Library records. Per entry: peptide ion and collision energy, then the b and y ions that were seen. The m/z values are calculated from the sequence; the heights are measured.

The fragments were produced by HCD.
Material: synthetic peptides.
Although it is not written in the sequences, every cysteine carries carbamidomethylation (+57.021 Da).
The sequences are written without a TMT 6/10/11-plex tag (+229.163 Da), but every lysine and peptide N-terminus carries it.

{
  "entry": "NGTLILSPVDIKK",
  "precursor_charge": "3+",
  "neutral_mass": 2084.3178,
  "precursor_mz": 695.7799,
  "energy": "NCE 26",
  "ions": [[344.213, 6, "b1"], [367.270, 3, "y2^2"], [376.276, 11, "y1"], [423.812, 100, "y3^2"], [481.326, 10, "y4^2"], [502.282, 5, "b3"], [579.387, 25, "y6^2"], [615.366, 9, "b4"], [622.903, 15, "y7^2"], [679.445, 18, "y8^2"], [728.450, 15, "b5"], [733.534, 4, "y2"], [735.987, 9, "y9^2"], [792.529, 8, "y10^2"], [841.534, 10, "b6"], [843.052, 3, "y11^2"], [855.532, 9, "b12^2"], [871.563, 7, "y12^2"], [928.567, 23, "b7"], [1124.688, 4, "b9"], [1157.766, 5, "y6"], [1239.715, 23, "b10"], [1244.798, 3, "y7"]]
}

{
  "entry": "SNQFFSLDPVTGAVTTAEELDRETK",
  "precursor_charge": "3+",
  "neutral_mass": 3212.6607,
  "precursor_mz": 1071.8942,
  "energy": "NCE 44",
  "ions": [[317.202, 29, "b1"], [376.276, 46, "y1"], [381.737, 17, "y4^2"], [431.245, 41, "b2"], [477.323, 23, "y2"], [495.793, 3, "y6^2"], [559.304, 100, "b3"], [560.314, 18, "y7^2"], [606.366, 16, "y3"], [706.372, 80, "b4"], [762.467, 36, "y4"], [853.441, 45, "b5"], [877.494, 5, "y5"], [940.473, 33, "b6"], [990.578, 9, "y6"], [1023.549, 7, "y17^2"], [1053.557, 10, "b7"], [1119.621, 8, "y7"], [1168.584, 68, "b8"], [1248.663, 7, "y8"], [1265.636, 4, "b9"], [1319.700, 9, "y9"], [1420.748, 8, "y10"], [1521.796, 12, "y11"], [1522.774, 6, "b12"], [1691.901, 4, "y13"], [1748.923, 7, "y14"], [1849.970, 5, "y15"]]
}

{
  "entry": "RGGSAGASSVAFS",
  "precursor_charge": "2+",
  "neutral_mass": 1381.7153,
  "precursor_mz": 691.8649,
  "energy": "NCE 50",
  "ions": [[106.050, 4, "y1"], [253.118, 27, "y2"], [358.206, 80, "b6^2"], [386.271, 31, "b1"], [393.725, 95, "b7^2"], [437.241, 100, "b8^2"], [443.293, 2, "b2"], [480.757, 42, "b9^2"], [500.314, 4, "b3"], [530.291, 4, "b10^2"], [587.346, 7, "b4"], [658.383, 9, "b5"], [715.405, 43, "b6"], [786.442, 26, "b7"], [873.474, 18, "b8"], [960.506, 20, "b9"], [1059.574, 2, "b10"]]
}

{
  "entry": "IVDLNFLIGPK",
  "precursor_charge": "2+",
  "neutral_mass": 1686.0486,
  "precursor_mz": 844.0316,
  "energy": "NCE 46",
  "ions": [[343.254, 78, "b1"], [376.276, 31, "y1"], [442.323, 26, "b2"], [473.328, 33, "y2"], [530.350, 42, "y3"], [557.350, 100, "b3"], [643.434, 10, "y4"], [670.434, 19, "b4"], [784.477, 32, "b5"], [931.545, 8, "b6"], [1017.629, 2, "y7"], [1044.629, 1, "b7"]]
}

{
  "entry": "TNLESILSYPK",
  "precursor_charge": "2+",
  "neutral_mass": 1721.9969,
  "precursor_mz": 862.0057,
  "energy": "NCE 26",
  "ions": [[331.218, 9, "b1"], [376.276, 11, "y1"], [445.261, 7, "b2"], [473.328, 100, "y2"], [558.345, 14, "b3"], [636.392, 24, "y3"], [687.387, 25, "b4"], [723.424, 36, "y4"], [774.419, 11, "b5"], [836.508, 27, "y5"], [887.504, 24, "b6"], [949.592, 9, "y6"], [1000.588, 29, "b7"], [1036.624, 17, "y7"], [1087.620, 20, "b8"], [1165.667, 9, "y8"], [1250.683, 23, "b9"], [1392.794, 7, "y10"]]
}